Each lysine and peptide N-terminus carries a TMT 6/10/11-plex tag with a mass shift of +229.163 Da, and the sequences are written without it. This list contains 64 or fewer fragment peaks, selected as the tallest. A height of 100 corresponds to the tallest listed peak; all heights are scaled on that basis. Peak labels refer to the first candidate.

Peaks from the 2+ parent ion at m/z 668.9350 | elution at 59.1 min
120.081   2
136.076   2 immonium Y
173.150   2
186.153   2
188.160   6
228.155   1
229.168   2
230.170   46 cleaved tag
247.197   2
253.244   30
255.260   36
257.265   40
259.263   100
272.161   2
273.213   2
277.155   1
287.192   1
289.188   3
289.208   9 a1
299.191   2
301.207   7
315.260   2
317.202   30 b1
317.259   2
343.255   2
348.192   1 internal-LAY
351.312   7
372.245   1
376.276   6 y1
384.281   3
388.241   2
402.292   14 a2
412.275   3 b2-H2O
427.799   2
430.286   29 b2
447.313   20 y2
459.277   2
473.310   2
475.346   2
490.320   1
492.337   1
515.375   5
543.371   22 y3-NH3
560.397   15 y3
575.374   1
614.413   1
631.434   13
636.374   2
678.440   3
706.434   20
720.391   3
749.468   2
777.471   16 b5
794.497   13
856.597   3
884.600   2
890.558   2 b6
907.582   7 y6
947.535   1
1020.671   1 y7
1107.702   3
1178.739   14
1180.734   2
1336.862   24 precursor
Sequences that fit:
1. SLAYLLAK (0.95)
Modifications: only the fixed ones | Elemental formula: C58[13C]8H111N11[15N]2O15 | Theoretical neutral mass: 1335.8532 Da | Intensity explained: 41% | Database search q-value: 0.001 | Observed mass: 1335.855 Da | Residues whose order the peaks leave open: A3-L5

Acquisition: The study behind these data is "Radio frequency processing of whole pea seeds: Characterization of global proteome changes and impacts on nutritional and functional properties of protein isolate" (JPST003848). Species of origin: Lathyrus oleraceus subsp. oleraceus. Sample details: material: seed protein isolate. Proteins were subjected to digestion with trypsin. MS instrument: Q Exactive.